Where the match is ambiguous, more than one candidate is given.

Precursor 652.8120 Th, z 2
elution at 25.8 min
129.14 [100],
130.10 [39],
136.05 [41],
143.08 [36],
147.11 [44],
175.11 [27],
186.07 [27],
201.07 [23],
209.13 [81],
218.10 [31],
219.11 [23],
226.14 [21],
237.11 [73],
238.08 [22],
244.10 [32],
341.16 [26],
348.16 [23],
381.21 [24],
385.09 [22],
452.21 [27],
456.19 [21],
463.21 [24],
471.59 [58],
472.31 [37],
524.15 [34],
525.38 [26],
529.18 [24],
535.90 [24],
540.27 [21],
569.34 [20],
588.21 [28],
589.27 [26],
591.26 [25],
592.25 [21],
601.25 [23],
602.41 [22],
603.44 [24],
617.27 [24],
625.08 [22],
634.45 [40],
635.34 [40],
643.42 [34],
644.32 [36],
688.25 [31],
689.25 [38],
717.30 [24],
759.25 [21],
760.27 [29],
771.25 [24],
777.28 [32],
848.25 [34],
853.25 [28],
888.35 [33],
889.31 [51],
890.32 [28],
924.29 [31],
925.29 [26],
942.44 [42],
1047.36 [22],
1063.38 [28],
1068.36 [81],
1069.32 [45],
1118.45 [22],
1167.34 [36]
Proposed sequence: HVEASEAEAYAK
Probability correct: 99%
Mods: none
Mass error: +3.8 ppm
Backbone bonds with an ion: 7 of 11
Taxon: Exaiptasia diaphana
Measured neutral mass: 1303.609 Da
Order not shown by the fragments: E3-S5, E6-E8
Explained peaks:
129.14,y1-H2O
136.05,Y immonium
147.11,y1
201.07,y2-NH3
209.13,a2
218.10,y2
237.11,b2
348.16,b3-H2O
381.21,y3
452.21,y4
524.15,b5
643.42,precursor-H2O 2+
853.25,b8
924.29,b9
1068.36,y10
1069.32,y10 iso1
1167.34,y11

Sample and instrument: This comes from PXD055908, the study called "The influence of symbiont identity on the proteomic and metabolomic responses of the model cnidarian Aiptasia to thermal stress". The specimen is from Exaiptasia diaphana. The peptides result from digestion with trypsin. Instrument and fragmentation method: Orbitrap Fusion Lumos, HCD. MS2 resolution: low (0.5 m/z tolerance).